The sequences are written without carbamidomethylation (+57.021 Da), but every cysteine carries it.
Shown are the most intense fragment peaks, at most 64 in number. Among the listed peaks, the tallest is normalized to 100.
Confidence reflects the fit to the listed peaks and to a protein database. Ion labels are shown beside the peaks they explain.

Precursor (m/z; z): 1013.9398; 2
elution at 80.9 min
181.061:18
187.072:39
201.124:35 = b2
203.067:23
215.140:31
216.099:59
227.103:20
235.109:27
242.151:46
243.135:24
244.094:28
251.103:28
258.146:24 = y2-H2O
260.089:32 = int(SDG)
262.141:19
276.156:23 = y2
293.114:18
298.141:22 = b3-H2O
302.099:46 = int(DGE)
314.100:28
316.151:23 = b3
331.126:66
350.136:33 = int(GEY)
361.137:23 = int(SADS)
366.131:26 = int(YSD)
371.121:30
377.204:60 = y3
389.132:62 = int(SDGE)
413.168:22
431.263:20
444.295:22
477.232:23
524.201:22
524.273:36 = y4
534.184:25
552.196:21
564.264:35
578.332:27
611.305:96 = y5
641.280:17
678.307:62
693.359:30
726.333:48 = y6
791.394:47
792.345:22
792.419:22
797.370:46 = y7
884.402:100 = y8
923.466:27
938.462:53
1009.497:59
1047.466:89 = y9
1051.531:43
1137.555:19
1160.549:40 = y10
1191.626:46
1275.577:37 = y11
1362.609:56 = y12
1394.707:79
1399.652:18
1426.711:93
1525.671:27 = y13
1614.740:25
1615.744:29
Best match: ISDGEYSDLYSADSFTEK, confident
Chemical formula: C88H127N19O36
Theoretical neutral mass: 2025.8691 Da
Mass error: -2.0 ppm
Explained intensity: 41%
Backbone bonds with an ion: 14 of 17
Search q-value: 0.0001
From protein: Signal peptide peptidase SppA, 67K type (sppA, D5REW1)
Measured neutral mass: 2025.865 Da

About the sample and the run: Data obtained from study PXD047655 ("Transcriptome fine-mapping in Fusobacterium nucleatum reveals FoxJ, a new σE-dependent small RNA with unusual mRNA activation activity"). The sample is from Fusobacterium nucleatum subsp. nucleatum ATCC 23726. Recorded for this sample: strain: ATCC 23726; material: cells; genome: NZ_CP028109.1. Proteins were subjected to digestion with trypsin. Spectra were acquired by HCD fragmentation; the instrument was Orbitrap Fusion.